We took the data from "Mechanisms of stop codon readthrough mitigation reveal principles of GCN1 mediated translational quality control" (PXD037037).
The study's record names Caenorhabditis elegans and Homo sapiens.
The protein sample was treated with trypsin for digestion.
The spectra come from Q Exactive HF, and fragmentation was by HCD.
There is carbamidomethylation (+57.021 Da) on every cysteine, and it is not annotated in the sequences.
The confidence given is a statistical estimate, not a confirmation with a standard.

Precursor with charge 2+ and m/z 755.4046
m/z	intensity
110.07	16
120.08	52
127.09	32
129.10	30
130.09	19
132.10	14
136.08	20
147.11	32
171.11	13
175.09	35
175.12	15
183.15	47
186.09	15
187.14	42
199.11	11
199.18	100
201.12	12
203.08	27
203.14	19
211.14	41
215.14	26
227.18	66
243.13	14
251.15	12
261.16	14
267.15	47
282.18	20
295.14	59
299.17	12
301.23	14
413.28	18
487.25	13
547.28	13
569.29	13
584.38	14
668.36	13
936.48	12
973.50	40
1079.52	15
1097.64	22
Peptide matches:
  LLEVHM(ox)QETPLAL (prob. 90%)
Elemental formula: C67H112N16O21S; Calculated mass: 1508.7909 Da; Error: +2.5 ppm; Cleavages seen: 4 of 12; Protein: Probable mitochondrial import inner membrane translocase subunit tin-44 (tin-44, O02161); Position in protein: 413-425; Species: Caenorhabditis elegans; Precursor neutral mass: 1508.795 Da
Labelled peaks: 110.07 [Imm-H], 132.10 [y1], 199.18 [a2], 203.14 [y2], 227.18 [b2], 282.18 [internal-PLA], 413.28 [y4], 569.29 [y10-NH3++], 1079.52 [b9-H2O]